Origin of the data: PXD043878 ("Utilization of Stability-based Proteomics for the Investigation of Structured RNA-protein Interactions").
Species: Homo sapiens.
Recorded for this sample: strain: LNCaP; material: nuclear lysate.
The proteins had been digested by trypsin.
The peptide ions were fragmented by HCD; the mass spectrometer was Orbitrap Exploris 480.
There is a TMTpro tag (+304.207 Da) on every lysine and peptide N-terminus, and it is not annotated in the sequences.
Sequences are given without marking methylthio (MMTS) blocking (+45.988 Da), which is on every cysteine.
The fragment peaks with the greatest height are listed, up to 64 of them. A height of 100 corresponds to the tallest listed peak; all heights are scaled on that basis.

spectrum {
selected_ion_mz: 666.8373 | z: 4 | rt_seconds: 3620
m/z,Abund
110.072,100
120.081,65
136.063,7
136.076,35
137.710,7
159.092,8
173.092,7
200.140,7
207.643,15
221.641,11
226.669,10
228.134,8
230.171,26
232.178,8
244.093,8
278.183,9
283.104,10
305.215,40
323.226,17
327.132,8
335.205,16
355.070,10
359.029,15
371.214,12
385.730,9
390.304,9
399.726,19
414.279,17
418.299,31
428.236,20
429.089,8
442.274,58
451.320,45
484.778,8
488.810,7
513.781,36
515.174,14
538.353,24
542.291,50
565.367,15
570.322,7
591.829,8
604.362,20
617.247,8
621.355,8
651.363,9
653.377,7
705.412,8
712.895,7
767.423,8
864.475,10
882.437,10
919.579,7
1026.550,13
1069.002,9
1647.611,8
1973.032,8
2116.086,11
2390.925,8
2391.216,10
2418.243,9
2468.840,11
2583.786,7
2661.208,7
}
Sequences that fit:
#1 HLNEIDLFHCIDPNDSK - very strong, 99%
Modified residues: only the fixed ones
Calculated monoisotopic mass: 2663.3333 Da
Share of listed intensity explained: 51%
From protein: Prostaglandin E synthase 3 (PTGES3, Q15185)
Precursor neutral mass: 2663.320 Da
Order not fixed by the main ion series: I5-D6, F8-D12
Fragment assignments: 110.072 (Imm-H), 120.081 (Imm-F), 200.140 (LN-CO internal), 221.641 (b1++), 228.134 (LN internal), 244.093 (NE internal), 278.183 (b2++), 305.215 (cleaved tag), 327.132 (DPN internal), 335.205 (b3++), 399.726 (b4++), 414.279 (a1), 442.274 (b1), 451.320 (y1), 513.781 (b6++), 515.174 (HCID internal), 538.353 (y2), 570.322 (b7++), 653.377 (y3), 767.423 (y4), 864.475 (y5), 1026.550 (b6)